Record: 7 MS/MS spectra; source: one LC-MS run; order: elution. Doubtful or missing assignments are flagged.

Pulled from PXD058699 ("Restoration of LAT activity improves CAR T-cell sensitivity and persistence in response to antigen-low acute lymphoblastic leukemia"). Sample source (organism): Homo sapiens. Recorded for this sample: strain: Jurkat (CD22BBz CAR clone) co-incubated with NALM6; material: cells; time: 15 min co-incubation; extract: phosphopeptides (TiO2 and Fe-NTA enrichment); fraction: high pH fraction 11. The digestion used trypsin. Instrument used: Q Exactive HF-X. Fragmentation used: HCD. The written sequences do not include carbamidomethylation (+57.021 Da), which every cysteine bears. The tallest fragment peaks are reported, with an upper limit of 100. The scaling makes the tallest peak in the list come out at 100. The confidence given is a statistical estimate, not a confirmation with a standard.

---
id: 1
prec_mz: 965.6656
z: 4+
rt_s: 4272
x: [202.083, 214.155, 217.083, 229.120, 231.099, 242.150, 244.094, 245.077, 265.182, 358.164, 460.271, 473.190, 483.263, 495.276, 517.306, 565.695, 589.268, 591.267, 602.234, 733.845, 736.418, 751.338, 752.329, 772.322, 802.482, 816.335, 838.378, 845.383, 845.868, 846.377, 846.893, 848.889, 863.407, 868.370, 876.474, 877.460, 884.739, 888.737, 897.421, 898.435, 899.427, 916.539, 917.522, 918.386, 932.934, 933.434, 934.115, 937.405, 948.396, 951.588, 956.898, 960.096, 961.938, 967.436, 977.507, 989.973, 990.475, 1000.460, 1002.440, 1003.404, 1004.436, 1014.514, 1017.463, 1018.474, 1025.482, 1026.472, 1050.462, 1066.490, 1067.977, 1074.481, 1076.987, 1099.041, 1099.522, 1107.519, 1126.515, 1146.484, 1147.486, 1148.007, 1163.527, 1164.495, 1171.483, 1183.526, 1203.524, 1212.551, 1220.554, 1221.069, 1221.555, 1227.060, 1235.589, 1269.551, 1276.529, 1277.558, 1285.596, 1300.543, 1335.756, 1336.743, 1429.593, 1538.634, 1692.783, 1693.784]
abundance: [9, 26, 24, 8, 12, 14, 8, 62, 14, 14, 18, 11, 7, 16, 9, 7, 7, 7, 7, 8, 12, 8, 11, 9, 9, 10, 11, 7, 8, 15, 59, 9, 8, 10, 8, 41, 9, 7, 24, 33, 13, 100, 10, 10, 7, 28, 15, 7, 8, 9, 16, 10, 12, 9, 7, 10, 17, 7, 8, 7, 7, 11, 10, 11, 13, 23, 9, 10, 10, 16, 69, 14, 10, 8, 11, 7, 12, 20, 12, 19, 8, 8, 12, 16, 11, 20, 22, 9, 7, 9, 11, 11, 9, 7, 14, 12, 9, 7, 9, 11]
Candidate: QISYNYS[Phospho]DLDQSNVTEETPEGEEHHPVADTENK[Label:2H(4)]
Probability correct: 0.85
Not ruled out: QIS[Phospho]YNYSDLDQSNVTEETPEGEEHHPVADTENK[Label:2H(4)] (prob. 0.10); QISYNYSDLDQS[Phospho]NVTEETPEGEEHHPVADTENK[Label:2H(4)] (prob. 0.05)
The doubt is over which residue is modified.
Protein match: SERPINE1 mRNA-binding protein 1 (SERBP1, Q8NC51)
Peak assignments, assuming the first: y19 2+ 1076.987, y15 2+ 846.893, y8 877.460, a2 214.155, y16 2+ 897.421, y18 2+ 1026.472, y4 495.276, b2 242.150, y2 265.182, y17 2+ 961.938, y20 2+ 1126.515, b6-NH3 752.329, b7-H3PO4 838.378, y9 1014.514, y15 isotope 1693.784, y19-H2O 2+ 1067.977, b9-H3PO4 1066.490, y18-H2O 2+ 1017.463, y22 2+ 1227.060, y15 1692.783, y21 2+ 1183.526, y13 2+ 733.845, y20 3+ 751.338, b5-NH3 589.268

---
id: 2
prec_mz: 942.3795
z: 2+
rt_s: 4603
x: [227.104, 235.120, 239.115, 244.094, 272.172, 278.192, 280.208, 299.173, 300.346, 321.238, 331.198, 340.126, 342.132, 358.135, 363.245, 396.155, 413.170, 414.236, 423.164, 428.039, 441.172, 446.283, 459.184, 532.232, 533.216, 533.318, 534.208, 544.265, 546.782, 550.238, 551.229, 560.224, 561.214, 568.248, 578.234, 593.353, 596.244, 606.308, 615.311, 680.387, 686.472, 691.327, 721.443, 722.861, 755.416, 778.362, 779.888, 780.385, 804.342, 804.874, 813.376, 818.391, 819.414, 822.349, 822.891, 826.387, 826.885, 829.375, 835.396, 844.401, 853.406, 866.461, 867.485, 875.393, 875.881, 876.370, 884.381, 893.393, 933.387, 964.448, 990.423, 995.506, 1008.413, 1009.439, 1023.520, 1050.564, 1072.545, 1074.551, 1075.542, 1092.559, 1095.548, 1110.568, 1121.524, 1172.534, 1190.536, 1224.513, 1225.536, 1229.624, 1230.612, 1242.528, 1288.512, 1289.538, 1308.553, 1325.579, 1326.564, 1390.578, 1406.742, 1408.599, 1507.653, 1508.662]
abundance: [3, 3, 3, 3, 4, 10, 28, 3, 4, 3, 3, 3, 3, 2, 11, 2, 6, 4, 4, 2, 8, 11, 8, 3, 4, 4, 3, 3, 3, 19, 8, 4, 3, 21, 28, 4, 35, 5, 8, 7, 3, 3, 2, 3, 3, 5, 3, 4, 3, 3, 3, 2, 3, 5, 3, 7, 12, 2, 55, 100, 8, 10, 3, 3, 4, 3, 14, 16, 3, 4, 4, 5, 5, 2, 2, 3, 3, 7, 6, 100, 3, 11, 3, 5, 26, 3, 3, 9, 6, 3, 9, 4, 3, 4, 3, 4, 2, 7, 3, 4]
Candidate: ENNTHPEWSFT[Phospho]T[Phospho]VR[Label:13C(6)]
Probability correct: 0.85
Not ruled out: ENNTHPEWS[Phospho]FTT[Phospho]VR[Label:13C(6)] (prob. 0.10)
The doubt is over which residue is modified.
Protein match: Serine/threonine-protein kinase 26 (STK26, Q9P289)
Peak assignments, assuming the first: b5 596.244, b5-H2O 578.234, y2 280.208, y9-H3PO4 1190.536, a5 568.248, int(HPEW) 550.238, p-H3PO4 2+ 893.393, y3-H3PO4 363.245, y9 1288.512, b4 459.184, b4-H2O 441.172, b8 1008.413, b7 822.349, y6-H3PO4 778.362, y7-H3PO4 964.448, b2 244.094, b10 1242.528, b10-H2O 1224.513, y4-H3PO4 544.265, b3-H2O 340.126, y5-H3PO4 691.327, b3 358.135

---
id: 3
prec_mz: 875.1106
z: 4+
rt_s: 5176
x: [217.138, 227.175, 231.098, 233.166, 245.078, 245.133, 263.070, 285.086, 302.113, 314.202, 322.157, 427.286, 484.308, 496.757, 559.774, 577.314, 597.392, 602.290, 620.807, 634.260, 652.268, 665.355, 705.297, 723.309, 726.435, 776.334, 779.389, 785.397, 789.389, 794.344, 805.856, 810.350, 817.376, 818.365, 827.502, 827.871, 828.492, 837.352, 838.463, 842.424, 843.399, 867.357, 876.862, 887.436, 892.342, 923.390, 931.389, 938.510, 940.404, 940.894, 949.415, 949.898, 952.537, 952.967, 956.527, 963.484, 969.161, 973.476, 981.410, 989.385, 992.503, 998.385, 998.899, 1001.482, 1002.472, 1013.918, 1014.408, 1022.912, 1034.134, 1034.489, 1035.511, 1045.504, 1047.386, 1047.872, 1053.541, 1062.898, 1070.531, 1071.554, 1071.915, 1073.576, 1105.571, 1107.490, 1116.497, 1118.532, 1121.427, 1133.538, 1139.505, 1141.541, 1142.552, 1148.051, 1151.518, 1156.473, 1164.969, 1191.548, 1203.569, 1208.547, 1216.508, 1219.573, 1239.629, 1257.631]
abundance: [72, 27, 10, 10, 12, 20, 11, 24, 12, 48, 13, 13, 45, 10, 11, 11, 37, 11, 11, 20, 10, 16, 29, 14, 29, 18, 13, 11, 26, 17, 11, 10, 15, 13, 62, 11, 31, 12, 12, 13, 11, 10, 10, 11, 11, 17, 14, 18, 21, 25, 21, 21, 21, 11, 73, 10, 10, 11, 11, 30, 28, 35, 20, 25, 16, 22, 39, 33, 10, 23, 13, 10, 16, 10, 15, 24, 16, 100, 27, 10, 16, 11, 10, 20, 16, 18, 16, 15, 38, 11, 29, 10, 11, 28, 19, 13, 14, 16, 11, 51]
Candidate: S[Phospho]STHGEAAAETDS[Phospho]R[Label:13C(6)]PADEDM[Oxidation]WDETELGLYK[Label:2H(4)]
Probability correct: 0.50
Not ruled out: SS[Phospho]THGEAAAETDS[Phospho]R[Label:13C(6)]PADEDM[Oxidation]WDETELGLYK[Label:2H(4)] (prob. 0.15); S[Phospho]STHGEAAAET[Phospho]DSR[Label:13C(6)]PADEDM[Oxidation]WDETELGLYK[Label:2H(4)] (prob. 0.10); SST[Phospho]HGEAAAETDS[Phospho]R[Label:13C(6)]PADEDM[Oxidation]WDETELGLYK[Label:2H(4)] (prob. 0.10)
The doubt is over which residue is modified.
Protein match: E3 ubiquitin-protein ligase UHRF1 (UHRF1, Q96T88)
Peak assignments, assuming the first: y9 1071.554, y8 956.527, y10 1257.631, y2 314.202, y4 484.308, y5 597.392, b19-H3PO4 2+ 998.385, y6 726.435, b20-H3PO4 2+ 1071.915, y24 3+ 940.404, y8-H2O 938.510, b10-H3PO4 923.390, b9-H3PO4 794.344, b19 2+ 1047.386, y9-H2O 1053.541, b8-H3PO4 723.309, y3 427.286, y10-NH3 2+ 620.807, y10-H2O 1239.629, b7-H3PO4 652.268

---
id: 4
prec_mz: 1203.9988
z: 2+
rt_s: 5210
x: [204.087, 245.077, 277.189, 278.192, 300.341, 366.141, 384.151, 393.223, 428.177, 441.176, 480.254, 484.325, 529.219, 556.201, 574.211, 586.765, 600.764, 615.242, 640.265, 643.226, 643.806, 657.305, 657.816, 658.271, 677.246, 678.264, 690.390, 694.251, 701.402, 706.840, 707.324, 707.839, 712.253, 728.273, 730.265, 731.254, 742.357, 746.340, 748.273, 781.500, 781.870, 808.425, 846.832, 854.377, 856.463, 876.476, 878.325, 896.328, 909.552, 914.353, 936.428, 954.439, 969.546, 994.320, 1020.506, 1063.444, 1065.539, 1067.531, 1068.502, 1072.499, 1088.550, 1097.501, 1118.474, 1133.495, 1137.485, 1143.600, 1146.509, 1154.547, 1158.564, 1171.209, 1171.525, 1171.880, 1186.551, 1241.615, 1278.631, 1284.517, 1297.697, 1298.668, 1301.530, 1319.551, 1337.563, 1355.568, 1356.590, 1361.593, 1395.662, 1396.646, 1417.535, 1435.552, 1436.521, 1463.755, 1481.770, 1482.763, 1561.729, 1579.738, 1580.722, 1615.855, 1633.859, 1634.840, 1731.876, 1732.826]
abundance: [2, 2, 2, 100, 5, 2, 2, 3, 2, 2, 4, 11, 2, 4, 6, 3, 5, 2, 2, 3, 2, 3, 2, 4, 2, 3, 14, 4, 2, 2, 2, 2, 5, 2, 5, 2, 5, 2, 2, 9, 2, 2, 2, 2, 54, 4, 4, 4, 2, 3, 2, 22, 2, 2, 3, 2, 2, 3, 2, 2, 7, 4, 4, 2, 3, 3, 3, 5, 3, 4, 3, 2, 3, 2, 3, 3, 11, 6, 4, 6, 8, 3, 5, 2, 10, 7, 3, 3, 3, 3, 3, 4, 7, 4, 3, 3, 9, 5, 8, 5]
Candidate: ADGGTGDSS[Phospho]PSPGSSLPS[Phospho]PLSDPR[Label:13C(6)]
Probability correct: 0.65
Not ruled out: ADGGTGDS[Phospho]SPSPGSSLPS[Phospho]PLSDPR[Label:13C(6)] (prob. 0.10); ADGGTGDSSPS[Phospho]PGSSLPS[Phospho]PLSDPR[Label:13C(6)] (prob. 0.10)
The doubt is over which residue is modified.
Protein match: Protein bicaudal D homolog 2 (BICD2, Q8TD16)
Peak assignments, assuming the first: y2 278.192, y8-H3PO4 856.463, y8 954.439, y6 690.390, y13-H3PO4 1297.697, y13 1395.662, y15-H2O 1561.729, b7 574.211, b9-H3PO4 730.265, y10 1154.547, y4 480.254, y15 1579.738, b7-H2O 556.201, y15-H3PO4 isotope 1482.763, b11-H3PO4 914.353, y15-H3PO4 1481.770, y3 393.223, b8-H2O 643.226, b16-H2O 1435.552, b16-H3PO4 1355.568, y9 1067.531, y11-H3PO4 1143.600, b11-H2O 994.320, y9-H3PO4 969.546, b5-H2O 384.151, y15-NH3 2+ 781.870, y8-H2O 936.428, b6-H2O 441.176

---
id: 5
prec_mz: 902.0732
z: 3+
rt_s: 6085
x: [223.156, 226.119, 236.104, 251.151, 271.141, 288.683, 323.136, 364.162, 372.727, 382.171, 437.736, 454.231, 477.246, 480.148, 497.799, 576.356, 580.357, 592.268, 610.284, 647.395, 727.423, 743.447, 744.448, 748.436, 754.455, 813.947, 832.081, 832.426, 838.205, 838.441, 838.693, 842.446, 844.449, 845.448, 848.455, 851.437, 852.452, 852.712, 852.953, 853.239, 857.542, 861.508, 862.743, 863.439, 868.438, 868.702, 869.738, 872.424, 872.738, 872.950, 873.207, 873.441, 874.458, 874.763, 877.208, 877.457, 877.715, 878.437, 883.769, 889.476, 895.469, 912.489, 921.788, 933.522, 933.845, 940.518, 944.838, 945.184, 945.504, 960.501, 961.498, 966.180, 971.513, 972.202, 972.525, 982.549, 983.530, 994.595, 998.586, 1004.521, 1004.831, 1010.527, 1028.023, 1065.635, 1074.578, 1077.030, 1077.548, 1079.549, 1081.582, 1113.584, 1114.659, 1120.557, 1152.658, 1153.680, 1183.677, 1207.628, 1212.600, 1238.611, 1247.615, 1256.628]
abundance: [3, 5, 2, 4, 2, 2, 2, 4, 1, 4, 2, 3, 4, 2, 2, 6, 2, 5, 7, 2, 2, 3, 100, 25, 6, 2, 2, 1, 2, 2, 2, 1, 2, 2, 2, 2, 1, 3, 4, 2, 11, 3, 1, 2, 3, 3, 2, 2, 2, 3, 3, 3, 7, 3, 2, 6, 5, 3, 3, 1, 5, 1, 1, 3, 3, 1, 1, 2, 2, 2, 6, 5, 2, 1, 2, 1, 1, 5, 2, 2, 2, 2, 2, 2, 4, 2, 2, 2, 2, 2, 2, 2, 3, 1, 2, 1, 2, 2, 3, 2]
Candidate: S[Phospho]PGGSPGQS[Phospho]PPTGYSILSPAHFSGPR[Label:13C(6)]
Probability correct: 0.20
Not ruled out: S[Phospho]PGGS[Phospho]PGQSPPTGYSILSPAHFSGPR[Label:13C(6)] (prob. 0.20); SPGGS[Phospho]PGQS[Phospho]PPTGYSILSPAHFSGPR[Label:13C(6)] (prob. 0.05); none of these (prob. 0.55)
The doubt is over which residue is modified.
Peak assignments, assuming the first: y8 874.458, y9 961.498, y17 2+ 895.469, y10 1074.578, y16-NH3 2+ 838.441, y8 2+ 437.736

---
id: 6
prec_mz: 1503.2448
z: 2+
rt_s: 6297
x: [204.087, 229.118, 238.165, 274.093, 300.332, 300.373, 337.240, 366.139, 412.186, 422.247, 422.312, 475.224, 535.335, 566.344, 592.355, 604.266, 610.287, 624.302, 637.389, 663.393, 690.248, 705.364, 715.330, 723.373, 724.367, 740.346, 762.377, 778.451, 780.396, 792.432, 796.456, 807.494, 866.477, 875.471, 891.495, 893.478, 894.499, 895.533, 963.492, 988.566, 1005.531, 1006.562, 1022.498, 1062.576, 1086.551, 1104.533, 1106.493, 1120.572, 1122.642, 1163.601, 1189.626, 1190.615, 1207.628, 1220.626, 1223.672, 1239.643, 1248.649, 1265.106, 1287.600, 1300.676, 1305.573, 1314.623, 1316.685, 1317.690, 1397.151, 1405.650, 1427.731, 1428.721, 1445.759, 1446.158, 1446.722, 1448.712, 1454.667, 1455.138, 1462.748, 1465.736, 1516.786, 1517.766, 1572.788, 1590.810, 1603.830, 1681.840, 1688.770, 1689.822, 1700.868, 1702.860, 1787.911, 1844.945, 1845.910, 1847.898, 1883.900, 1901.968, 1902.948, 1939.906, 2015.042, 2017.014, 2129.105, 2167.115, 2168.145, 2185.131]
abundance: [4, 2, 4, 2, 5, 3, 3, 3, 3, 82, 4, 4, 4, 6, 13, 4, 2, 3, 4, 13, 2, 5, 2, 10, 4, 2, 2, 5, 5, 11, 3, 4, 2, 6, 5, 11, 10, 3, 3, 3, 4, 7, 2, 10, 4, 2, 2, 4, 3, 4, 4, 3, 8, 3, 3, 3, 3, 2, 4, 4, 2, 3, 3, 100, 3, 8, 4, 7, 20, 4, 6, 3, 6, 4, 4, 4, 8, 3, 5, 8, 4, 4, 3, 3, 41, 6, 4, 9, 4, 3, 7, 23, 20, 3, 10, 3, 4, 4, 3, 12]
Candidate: VEGGS[Phospho]PTLGLLGGSPSAQPGTGNVEAGIPSGR[Label:13C(6)]
Probability correct: 0.95
Not ruled out: VEGGSPT[Phospho]LGLLGGSPSAQPGTGNVEAGIPSGR[Label:13C(6)] (prob. 0.05)
The doubt is over which residue is modified.
Protein match: Inositol-trisphosphate 3-kinase B (ITPKB, P27987)
Peak assignments, assuming the first: y14 1317.690, y4 422.247, y18 1700.868, y21 1901.968, y15 1445.759, b22-H3PO4 1902.948, y6 592.355, y7 663.393, y24 2185.131, b10-H3PO4 893.478, y8 792.432, y22 2015.042, y11 1062.576, b8-H3PO4 723.373, y20 1844.945, b14-H3PO4 1207.628, b18-H3PO4 1590.810, y16 1516.786, y21-H2O 1883.900, y15-NH3 1428.721, b11-H3PO4 1006.562, y9 891.495, b9-H3PO4 780.396, y5 535.335, y17 1603.830, y12 1163.601, b21-H3PO4 1845.910, b14-H2O 1287.600, y15-H2O 1427.731, y19 1787.911, y2 238.165, y24-H2O 2167.115, y10 1005.531, y14-NH3 1300.676, b17-H3PO4 1462.748, b23-H3PO4 2017.014, y27-H2O 2+ 1239.643, y13 1220.626, y27 2+ 1248.649, y24-NH3 2168.145, b18 1688.770, b5-H3PO4 412.186, b11 1104.533, b7-H2O 690.248, b2 229.118, b7-H3PO4 610.287

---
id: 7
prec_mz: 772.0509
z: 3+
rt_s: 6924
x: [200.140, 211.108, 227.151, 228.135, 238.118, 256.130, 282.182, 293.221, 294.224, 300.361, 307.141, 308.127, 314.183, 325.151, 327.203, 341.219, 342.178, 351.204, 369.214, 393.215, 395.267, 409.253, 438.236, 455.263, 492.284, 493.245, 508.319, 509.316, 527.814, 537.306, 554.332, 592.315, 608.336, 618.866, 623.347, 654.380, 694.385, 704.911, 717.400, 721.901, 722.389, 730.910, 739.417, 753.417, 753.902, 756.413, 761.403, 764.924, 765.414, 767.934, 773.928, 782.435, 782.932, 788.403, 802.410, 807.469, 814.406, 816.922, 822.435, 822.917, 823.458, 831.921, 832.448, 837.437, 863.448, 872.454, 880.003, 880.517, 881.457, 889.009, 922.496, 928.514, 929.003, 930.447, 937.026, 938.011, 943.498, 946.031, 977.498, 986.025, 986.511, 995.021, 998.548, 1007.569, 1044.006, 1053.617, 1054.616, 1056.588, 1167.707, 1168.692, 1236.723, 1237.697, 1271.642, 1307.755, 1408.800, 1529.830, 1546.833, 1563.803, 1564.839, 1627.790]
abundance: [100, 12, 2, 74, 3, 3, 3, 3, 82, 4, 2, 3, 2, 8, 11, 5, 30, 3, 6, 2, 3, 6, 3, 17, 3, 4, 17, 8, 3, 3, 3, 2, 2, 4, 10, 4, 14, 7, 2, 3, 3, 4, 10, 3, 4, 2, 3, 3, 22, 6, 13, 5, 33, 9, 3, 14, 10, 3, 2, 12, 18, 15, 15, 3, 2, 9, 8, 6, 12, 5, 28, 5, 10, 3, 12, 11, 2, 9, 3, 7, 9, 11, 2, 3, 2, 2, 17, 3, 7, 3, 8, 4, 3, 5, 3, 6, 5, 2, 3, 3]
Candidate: NLNLVSS[Phospho]TAS[Phospho]IK[Label:2H(4)]DLADVDLR[Label:13C(6)]
Probability correct: 0.85
Not ruled out: NLNLVS[Phospho]STAS[Phospho]IK[Label:2H(4)]DLADVDLR[Label:13C(6)] (prob. 0.10)
The doubt is over which residue is modified.
Protein match: Rho GTPase-activating protein 35 (ARHGAP35, Q9NRY4)
Peak assignments, assuming the first: a2 200.140, y2 294.224, b2 228.135, b3 342.178, y8 922.496, y4 508.319, y9 1054.616, b4 455.263, y15-H3PO4 2+ 831.921, y7 807.469, y6 694.385, y16-H3PO4 2+ 881.457, b2-NH3 211.108, y18-H3PO4 2+ 995.021, int(NLV) 327.203, y5 623.347, y14-H3PO4 2+ 788.403, y11-H3PO4 1236.723, b3-NH3 325.151, y10 1167.707, y13-H3PO4 2+ 704.911, y3 409.253, y12-H3PO4 1307.755, int(LNL) 341.219, y12-H3PO4 2+ 654.380, y13 2+ 753.902, y11-H3PO4 2+ 618.866, y13-H3PO4 1408.800, y9 2+ 527.814, y16 2+ 930.447, b5 554.332, b4-NH3 438.236, b5-NH3 537.306, a3 314.183, y18 2+ 1044.006